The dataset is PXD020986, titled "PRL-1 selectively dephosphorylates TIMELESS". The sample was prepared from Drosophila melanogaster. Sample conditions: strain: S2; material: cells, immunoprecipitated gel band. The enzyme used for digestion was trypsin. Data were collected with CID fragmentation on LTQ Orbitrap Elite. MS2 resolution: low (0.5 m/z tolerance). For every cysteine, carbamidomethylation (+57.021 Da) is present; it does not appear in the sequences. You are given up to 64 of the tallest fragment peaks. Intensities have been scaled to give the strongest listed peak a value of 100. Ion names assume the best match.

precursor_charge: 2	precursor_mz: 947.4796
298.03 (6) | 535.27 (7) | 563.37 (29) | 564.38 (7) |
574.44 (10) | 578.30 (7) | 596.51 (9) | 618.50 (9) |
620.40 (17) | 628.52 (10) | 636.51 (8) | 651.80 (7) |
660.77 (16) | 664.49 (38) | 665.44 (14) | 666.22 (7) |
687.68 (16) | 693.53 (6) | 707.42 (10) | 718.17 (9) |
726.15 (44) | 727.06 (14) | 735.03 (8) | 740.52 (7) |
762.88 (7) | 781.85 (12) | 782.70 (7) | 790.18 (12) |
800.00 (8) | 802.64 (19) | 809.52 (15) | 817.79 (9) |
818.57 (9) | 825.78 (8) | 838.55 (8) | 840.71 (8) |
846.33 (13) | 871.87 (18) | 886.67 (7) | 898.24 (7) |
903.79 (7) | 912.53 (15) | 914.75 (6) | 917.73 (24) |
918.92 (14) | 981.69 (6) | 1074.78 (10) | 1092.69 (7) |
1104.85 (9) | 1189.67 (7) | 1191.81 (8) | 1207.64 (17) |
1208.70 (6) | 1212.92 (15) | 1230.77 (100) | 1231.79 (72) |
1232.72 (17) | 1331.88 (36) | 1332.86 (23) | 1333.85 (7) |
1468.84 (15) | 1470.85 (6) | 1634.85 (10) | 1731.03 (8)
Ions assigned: {"563.37": "b5", "564.38": "b5 iso1", "574.44": "y5", "636.51": "a6", "664.49": "b6", "665.44": "b6 iso1", "687.68": "y6", "726.15": "y13-H2O^2", "735.03": "y13^2", "790.18": "y14-H2O^2", "802.64": "y7", "917.73": "y8", "918.92": "y8 iso1", "1092.69": "b10", "1189.67": "b11-H2O", "1207.64": "b11", "1208.70": "b11 iso1", "1230.77": "y11", "1231.79": "y11 iso1", "1331.88": "y12", "1332.86": "y12 iso1", "1468.84": "y13", "1634.85": "b15", "1731.03": "b16-NH3"}
Interpretation: (fo)-GLVQHTPTDDDISNLLK (prob. 0.70); something else (prob. 0.30)
Observed mass: 1892.945 Da